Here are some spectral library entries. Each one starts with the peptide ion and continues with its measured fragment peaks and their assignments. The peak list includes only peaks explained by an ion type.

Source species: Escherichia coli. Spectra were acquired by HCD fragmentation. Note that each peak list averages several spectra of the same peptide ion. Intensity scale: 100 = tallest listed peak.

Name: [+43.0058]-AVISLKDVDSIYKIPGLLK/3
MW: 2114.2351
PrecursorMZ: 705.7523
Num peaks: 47
147.114 40 y1
155.083 7 int PG
171.114 10 int GL
173.130 18 int IS-CO
183.151 13 int IP-CO
185.166 9 int VI-CO
186.125 15 a2
187.109 5 int DV-CO
199.182 16 int LL-CO
201.124 17 int IS
211.145 12 int IP
213.161 6 int VI
214.120 84 b2
215.104 4 int DV
227.176 8 int LL
242.188 10 y2-H2O
260.198 26 y2
268.167 21 int IPG
292.167 16 int YK
298.143 6 int DSI-H2O
299.210 6 a3
316.152 7 int DSI
327.205 21 b3
381.252 18 int IPGL
396.225 21 b4-H2O
414.237 11 b4
430.303 7 y4
444.247 10 int SLKD
466.304 11 y8^2
527.358 100 y5
566.364 11 y10^2
597.024 8 y16^3
634.719 11 y17^3
640.443 33 y6
730.925 9 y13^2
768.538 24 y7
770.446 7 b7
851.517 10 y15^2
869.511 6 b8
895.031 31 y16^2
931.603 35 y8
951.576 17 y17^2
984.542 12 b9
1071.579 5 b10
1131.716 9 y10
1246.750 9 y11
1460.841 7 y13
ID confidence: secure

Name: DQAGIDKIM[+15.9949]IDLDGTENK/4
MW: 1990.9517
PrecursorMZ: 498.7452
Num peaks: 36
104.054 12 immonium M
129.066 7 int AG
129.103 42 y1-H2O
130.087 3 y1-NH3
147.113 7 y1
216.098 9 a2
226.083 14 b2-H2O
227.067 30 b2-NH3
231.098 8 int TE
242.150 5 int AGI
244.093 100 b2
244.130 30 y2-NH3
261.156 25 y2
315.130 15 b3
355.125 7 b4-NH3
357.178 11 int AGID
372.152 10 b4
372.188 6 y3-H2O
390.199 7 y3
414.236 5 int GIDK
457.239 4 a5
485.236 6 b5
491.247 5 y4
530.258 5 y5-H2O
548.269 42 y5
600.263 4 b6
645.285 5 y6-H2O
663.296 45 y6
728.359 7 b7
776.380 30 y7
823.431 8 b8-H2O
824.424 3 b8-NH3
841.443 29 b8
873.396 5 y8-H2O
891.407 56 y8
1004.491 35 y9
ID confidence: secure

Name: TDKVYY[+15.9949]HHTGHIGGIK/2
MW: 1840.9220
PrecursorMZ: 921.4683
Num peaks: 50
129.102 100 y1-H2O
130.086 10 y1-NH3
147.113 18 y1
217.081 6 b2
244.129 10 int DK
260.197 5 y2
317.218 16 y3
327.167 14 b3-H2O
345.176 38 b3
374.240 71 y4
416.250 10 a4
426.235 33 b4-H2O
444.246 86 b4
487.323 35 y5
528.789 7 y10^2
607.308 27 b5
624.386 12 y6
678.309 9 b11^2
681.405 34 y7
699.846 19 y12^2
734.852 7 b12^2
740.374 12 y13-H2O^2
749.386 23 y13^2
763.362 6 b13^2
763.868 7 b13^2 isotope
782.451 49 y8
786.366 24 b6
791.874 26 b14^2
804.423 13 y14-H2O^2
804.923 15 y14-NH3^2
813.430 64 y14^2
839.408 8 b15-H2O^2
848.418 36 b15^2
862.434 8 y15-NH3^2
895.431 12 a7
901.500 11 y9-H2O
912.467 70 precursor-H2O^2
912.966 89 precursor-H2O^2 isotope
919.510 77 y9
923.424 34 b7
1032.489 7 a8
1056.568 82 y10
1060.483 20 b8
1235.629 28 y11
1355.621 16 b11
1380.671 12 y12-H2O
1398.694 69 y12
1440.708 6 a12
1468.696 15 b12
1497.759 20 y13
ID confidence: secure

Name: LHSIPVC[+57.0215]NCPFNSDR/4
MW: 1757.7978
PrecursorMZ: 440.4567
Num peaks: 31
133.043 12 immonium C(cam)
158.092 10 y1-NH3
169.133 16 int PV-CO
173.128 21 int SI-CO
175.118 100 y1
183.112 13 int SI-H2O
197.128 8 int PV
201.122 5 int SI
217.133 20 b4-H2O^2
223.155 17 a2
225.097 9 int HS
233.139 6 b2-H2O
251.150 93 b2
273.118 8 y2-NH3
274.663 20 b5^2
275.082 8 int C[+57.0215]N
290.145 11 y2
320.171 61 b3-H2O
338.181 67 b3
359.171 6 y3-H2O
377.176 55 y3
423.271 15 a4
433.255 65 b4-H2O
435.233 11 int HSIP
451.266 69 b4
474.195 22 y4-NH3
491.219 33 y4
530.311 8 b5-H2O
548.317 9 b5
647.387 5 b6
735.338 25 y6
ID confidence: secure